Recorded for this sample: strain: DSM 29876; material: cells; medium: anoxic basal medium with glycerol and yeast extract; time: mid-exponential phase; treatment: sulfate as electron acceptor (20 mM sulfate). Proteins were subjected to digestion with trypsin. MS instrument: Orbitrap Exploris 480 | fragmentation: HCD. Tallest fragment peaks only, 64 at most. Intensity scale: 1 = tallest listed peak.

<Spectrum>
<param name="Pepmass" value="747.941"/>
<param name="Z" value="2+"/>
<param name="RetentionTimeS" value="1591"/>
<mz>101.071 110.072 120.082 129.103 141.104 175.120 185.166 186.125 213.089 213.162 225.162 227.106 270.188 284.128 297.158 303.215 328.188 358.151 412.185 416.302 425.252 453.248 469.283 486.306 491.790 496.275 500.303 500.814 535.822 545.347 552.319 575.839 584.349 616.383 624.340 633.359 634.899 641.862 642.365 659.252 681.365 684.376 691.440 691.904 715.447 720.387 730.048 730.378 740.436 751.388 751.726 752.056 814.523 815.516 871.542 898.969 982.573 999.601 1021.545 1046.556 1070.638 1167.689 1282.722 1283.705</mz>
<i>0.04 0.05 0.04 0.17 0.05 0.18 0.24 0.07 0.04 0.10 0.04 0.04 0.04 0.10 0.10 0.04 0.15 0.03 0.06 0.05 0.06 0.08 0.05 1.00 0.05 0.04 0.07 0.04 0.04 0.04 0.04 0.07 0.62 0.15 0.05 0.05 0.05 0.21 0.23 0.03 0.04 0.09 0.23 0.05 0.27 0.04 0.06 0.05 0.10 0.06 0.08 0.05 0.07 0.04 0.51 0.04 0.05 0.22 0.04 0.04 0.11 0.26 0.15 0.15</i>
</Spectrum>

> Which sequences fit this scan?
1) LVDPAQGVVAELKR: high, 99%

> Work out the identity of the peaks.
m/z 175.120: y1
m/z 303.215: y2
m/z 416.302: y3
m/z 545.347: y4
m/z 616.383: y5
m/z 715.447: y6
m/z 814.523: y7
m/z 871.542: y8
m/z 999.601: y9
m/z 500.303: y9²⁺
m/z 1070.638: y10
m/z 535.822: y10²⁺
m/z 1167.689: y11
m/z 584.349: y11²⁺
m/z 1282.722: y12
m/z 641.862: y12²⁺
m/z 213.162: b2
m/z 328.188: b3
m/z 496.275: b5
m/z 624.340: b6
m/z 681.365: b7
m/z 982.573: y9-NH3
m/z 491.790: y9-NH3²⁺
m/z 575.839: y11-NH3²⁺
m/z 633.359: y12-NH3²⁺
m/z 185.166: a2
m/z 213.089: internal-DP
m/z 284.128: internal-DPA
m/z 297.158: internal-PAQ
m/z 412.185: internal-DPAQ
m/z 453.248: internal-PAQGV
m/z 552.319: internal-PAQGVV
m/z 101.071: Q immonium
m/z 642.365: y12²⁺ isotope

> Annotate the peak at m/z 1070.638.
m/z 1070.638 is labelled y10, which refers to the last 10 residues (AQGVVAELKR), charge 1+.

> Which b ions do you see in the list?
b2, b3, b5, b6 and b7.

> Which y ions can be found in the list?
y1, y2, y3, y4, y5, y6, y7, y8, y9, y10, y11 and y12.